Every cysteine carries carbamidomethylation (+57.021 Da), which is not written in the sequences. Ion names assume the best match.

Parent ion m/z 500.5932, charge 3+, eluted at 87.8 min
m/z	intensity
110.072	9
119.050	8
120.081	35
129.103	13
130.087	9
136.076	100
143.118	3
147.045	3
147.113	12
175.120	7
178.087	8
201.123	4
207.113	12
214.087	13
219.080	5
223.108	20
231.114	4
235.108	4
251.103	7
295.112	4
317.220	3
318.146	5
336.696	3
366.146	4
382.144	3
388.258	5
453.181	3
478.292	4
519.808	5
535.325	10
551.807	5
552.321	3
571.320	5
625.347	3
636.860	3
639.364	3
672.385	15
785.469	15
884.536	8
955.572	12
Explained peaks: 136.08 is Imm-Y; 120.08 is Imm-F; 223.11 is a(2); 785.47 is y(7); 672.39 is y(6); 129.10 is y(1)-H2O; 955.57 is y(9); 207.11 is SF-CO internal; 147.11 is y(1); 535.33 is y(5); 110.07 is Imm-H; 130.09 is y(1)-NH3; 884.54 is y(8); 251.10 is b(2); 388.26 is y(4); 551.81 is y(10)++; 318.15 is M(+15.99)AV internal; 519.81 is y(10)-CH4SO++; 219.08 is M(+15.99)A internal; 295.11 is FM(+15.99) internal; 478.29 is y(9)++; 235.11 is SF internal; 317.22 is y(3); 453.18 is SFM(+15.99)A internal; 382.14 is SFM(+15.99) internal; 336.70 is y(6)++; 625.35 is y(11)++
Putative peptide: YSFM(+15.99)AVIHFAGLK
Probability: 99%
Alternatives: none
PTMs: oxidation on M4; Theoretical neutral mass: 1498.7643 Da; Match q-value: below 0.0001; Observed mass: 1498.758 Da; Order not shown by the fragments: Y1-S2, G11-L12

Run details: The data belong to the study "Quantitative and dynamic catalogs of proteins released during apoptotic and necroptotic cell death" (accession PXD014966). Source organism: Homo sapiens. Proteins were subjected to digestion with trypsin. Fragmented using HCD.